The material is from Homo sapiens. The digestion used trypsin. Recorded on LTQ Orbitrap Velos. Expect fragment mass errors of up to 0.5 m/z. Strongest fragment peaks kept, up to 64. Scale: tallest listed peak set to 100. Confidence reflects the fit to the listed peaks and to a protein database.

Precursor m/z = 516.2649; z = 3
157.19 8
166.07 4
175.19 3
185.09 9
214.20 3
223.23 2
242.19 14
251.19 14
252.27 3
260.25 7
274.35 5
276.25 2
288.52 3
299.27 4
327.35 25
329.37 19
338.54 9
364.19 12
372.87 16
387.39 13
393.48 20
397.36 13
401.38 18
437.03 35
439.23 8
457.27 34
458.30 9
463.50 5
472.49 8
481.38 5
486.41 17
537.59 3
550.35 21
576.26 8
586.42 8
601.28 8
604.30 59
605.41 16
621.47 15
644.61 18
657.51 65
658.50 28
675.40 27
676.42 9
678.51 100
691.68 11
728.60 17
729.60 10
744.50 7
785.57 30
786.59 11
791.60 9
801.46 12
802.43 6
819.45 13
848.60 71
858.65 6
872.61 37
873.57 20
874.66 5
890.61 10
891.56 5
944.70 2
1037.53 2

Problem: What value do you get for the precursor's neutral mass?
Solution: 1545.773 Da, from (m/z − 1.00728) × 3.

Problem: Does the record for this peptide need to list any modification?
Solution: Nope.

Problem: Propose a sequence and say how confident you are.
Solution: MTAPAWSGSGLKGQR
P(correct): 90%

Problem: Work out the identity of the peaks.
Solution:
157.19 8 y1-H2O
166.07 4 ?
175.19 3 y1
185.09 9 ?
214.20 3 ?
223.23 2 ?
242.19 14 ?
251.19 14 ?
252.27 3 ?
260.25 7 ?
274.35 5 ?
276.25 2 a3
288.52 3 ?
299.27 4 ?
327.35 25 ?
329.37 19 ?
338.54 9 ?
364.19 12 ?
372.87 16 ?
387.39 13 ?
393.48 20 ?
397.36 13 ?
401.38 18 b4
437.03 35 ?
439.23 8 y13+++
457.27 34 ?
458.30 9 ?
463.50 5 ?
472.49 8 b5
481.38 5 ?
486.41 17 ?
537.59 3 ?
550.35 21 ?
576.26 8 ?
586.42 8 ?
601.28 8 y5
604.30 59 ?
605.41 16 ?
621.47 15 ?
644.61 18 ?
657.51 65 ?
658.50 28 ?
675.40 27 ?
676.42 9 ?
678.51 100 ?
691.68 11 ?
728.60 17 y7-NH3
729.60 10 y7-NH3 isotope
744.50 7 ?
785.57 30 ?
786.59 11 ?
791.60 9 ?
801.46 12 ?
802.43 6 ?
819.45 13 ?
848.60 71 ?
858.65 6 ?
872.61 37 ?
873.57 20 ?
874.66 5 ?
890.61 10 ?
891.56 5 ?
944.70 2 ?
1037.53 2 ?

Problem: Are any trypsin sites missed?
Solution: 1 left uncut: after K12.

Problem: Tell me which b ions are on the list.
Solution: b4 and b5.

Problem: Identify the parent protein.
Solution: Isoform 3 of LIM and calponin homology domains-containing protein 1 (LIMCH1, Q9UPQ0-3), residues 630 to 644.